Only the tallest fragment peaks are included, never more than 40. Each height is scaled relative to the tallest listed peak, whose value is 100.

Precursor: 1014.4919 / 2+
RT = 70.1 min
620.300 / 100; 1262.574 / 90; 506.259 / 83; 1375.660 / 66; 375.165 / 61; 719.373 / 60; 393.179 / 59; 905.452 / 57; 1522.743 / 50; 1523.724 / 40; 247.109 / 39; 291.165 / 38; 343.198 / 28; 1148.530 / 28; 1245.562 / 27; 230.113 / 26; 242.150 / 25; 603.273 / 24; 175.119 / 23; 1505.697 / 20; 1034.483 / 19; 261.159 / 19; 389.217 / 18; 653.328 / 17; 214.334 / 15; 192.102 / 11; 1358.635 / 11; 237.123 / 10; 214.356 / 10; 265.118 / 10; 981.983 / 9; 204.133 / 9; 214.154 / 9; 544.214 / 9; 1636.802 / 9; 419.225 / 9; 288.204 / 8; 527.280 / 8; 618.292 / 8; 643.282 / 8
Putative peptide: YTQLFINNEWVNSQSGK (confidence 99%)
PTMs: none; Theoretical neutral mass: 2026.9749 Da; Precursor mass error: -2.8 ppm; Matched intensity: 87%; Bonds covered: 14 of 16; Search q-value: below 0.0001; Protein match: Aldehyde dehydrogenase domain-containing protein (DPMN_137924, A0A9D4G3C8); Protein positions: 12-28; Taxon: Dreissena polymorpha; Measured neutral mass: 2026.969 Da
Ions assigned: [(620.30, "y6"), (1262.57, "y11"), (506.26, "b4"), (1375.66, "y12"), (375.17, "b3-H2O"), (719.37, "y7"), (393.18, "b3"), (905.45, "y8"), (1522.74, "b12"), (247.11, "b2-H2O"), (291.17, "y3"), (343.20, "internal-TQL"), (1148.53, "y10"), (1245.56, "y11-NH3"), (230.11, "internal-TQ"), (242.15, "internal-QL"), (603.27, "y6-NH3"), (1505.70, "b12-NH3"), (1034.48, "y9"), (261.16, "internal-LF"), (389.22, "internal-QLF"), (653.33, "b5"), (1358.64, "y12-NH3"), (237.12, "a2"), (265.12, "b2"), (204.13, "y2"), (214.15, "internal-QL-CO"), (544.21, "internal-NNEW"), (419.23, "y4")]

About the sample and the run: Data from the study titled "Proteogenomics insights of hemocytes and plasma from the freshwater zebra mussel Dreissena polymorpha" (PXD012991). Derived from Dreissena polymorpha. The protease here was trypsin. Acquisition was done on Q Exactive.